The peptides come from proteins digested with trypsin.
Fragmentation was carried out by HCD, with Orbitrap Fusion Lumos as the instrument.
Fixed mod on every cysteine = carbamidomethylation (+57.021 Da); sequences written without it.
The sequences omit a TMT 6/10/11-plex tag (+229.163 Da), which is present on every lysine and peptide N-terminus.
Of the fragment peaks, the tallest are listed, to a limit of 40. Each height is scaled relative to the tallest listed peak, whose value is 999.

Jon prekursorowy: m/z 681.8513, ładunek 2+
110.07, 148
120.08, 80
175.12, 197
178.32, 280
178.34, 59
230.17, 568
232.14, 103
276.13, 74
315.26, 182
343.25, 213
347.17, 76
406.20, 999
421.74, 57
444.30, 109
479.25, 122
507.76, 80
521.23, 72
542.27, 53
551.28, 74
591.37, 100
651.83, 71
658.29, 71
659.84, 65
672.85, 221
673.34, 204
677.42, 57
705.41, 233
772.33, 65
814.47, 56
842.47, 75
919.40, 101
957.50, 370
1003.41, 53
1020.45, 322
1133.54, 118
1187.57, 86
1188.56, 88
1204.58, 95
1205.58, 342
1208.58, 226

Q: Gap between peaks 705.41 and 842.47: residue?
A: The gap equals 137.06 and corresponds to histidine (H), which has a residue mass of 137.06.

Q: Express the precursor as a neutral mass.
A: 1361.688 Da, where the mass equals 2 times (m/z − 1.00728).

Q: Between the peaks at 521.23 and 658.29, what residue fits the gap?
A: It works out to 137.06, which fits histidine (H) (residue mass 137.06).

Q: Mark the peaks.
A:
175.12,y1 +R
406.20,y4 +GSS
521.23,y5 +D
658.29,y6 +H
772.33,y7 +N
919.40,y8 +F
1020.45,y9 +T
343.25,b1 +L
444.30,b2 +T
591.37,b3 +F
705.41,b4 +N
842.47,b5 +H
421.74,b5^2
957.50,b6 +D
479.25,b6^2
507.76,b7^2 +G
551.28,b8^2 +S
1003.41,y9-NH3
542.27,b8-H2O^2
315.26,a1
677.42,a4
672.85,p-H2O^2
673.34,p-NH3^2
110.07,immonium H
120.08,immonium F
230.17,intact tag

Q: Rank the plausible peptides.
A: LTFNHDGSSR (almost certain)